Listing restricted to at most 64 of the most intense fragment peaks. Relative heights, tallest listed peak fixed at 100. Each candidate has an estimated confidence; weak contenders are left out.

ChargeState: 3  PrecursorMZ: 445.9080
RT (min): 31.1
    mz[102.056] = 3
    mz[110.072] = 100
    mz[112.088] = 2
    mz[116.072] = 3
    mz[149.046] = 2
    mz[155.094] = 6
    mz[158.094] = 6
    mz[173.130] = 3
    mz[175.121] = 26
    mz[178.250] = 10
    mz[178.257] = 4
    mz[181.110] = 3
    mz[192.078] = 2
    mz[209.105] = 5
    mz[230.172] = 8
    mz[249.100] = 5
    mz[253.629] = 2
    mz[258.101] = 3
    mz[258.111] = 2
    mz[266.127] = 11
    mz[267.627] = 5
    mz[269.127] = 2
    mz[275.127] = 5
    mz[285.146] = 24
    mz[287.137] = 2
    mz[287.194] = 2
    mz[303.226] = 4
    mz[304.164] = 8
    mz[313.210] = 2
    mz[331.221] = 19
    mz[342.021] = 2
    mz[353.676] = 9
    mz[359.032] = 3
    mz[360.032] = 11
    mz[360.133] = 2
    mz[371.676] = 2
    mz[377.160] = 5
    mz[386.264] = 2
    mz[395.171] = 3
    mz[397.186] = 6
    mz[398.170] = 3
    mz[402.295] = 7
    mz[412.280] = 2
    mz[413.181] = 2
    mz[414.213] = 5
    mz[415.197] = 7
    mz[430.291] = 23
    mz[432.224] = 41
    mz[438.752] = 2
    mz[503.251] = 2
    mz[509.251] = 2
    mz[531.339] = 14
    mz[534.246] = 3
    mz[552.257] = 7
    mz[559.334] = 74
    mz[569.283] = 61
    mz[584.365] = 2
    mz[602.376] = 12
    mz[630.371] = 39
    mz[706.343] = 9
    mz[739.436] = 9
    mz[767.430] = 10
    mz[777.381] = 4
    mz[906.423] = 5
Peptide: (tmt)-TVEAHHQER
Chance of being right: 0.99
Not ruled out: none
Mods: a TMT 6/10/11-plex tag on the N-terminus
Formula: C53[13C]4H91N18[15N]O18
Monoisotopic mass: 1334.6894 Da
Error: +9.5 ppm
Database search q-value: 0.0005
Species: Desulfitobacterium hafniense
Precursor neutral mass: 1334.702 Da
Peptide ends: one end was not made by the enzyme
Fragment annotation: y1 at 175.121, y2 at 304.164, y3 at 432.224, y4 at 569.283, y4++ at 285.146, y5 at 706.343, y5++ at 353.676, y6 at 777.381, y7 at 906.423, y8++ at 503.251, b1 at 331.221, b2 at 430.291, b3 at 559.334, b4 at 630.371, b5 at 767.430, y1-NH3 at 158.094, y2-NH3 at 287.137, y3-H2O at 414.213, y3-NH3 at 415.197, y4-NH3 at 552.257, b2-H2O at 412.280, a1 at 303.226, a2 at 402.295, a3 at 531.339, a4 at 602.376, a5 at 739.436, internal AH-CO at 181.110, internal AH at 209.105, internal QE at 258.111, internal HQ at 266.127, internal HH at 275.127, internal HQE-H2O at 377.160, internal HQE at 395.171, immonium E at 102.056, immonium H at 110.072, immonium R-NH3 at 112.088, tag ion at 230.172

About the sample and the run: The material is from Desulfitobacterium hafniense DCB-2. The sample: strain: DCB-2; material: cells; extract: OFF-Gel peptide fraction; fraction: 07. The protease here was trypsin. Mass spectrometer: Orbitrap Fusion Lumos. Fragmentation method: HCD.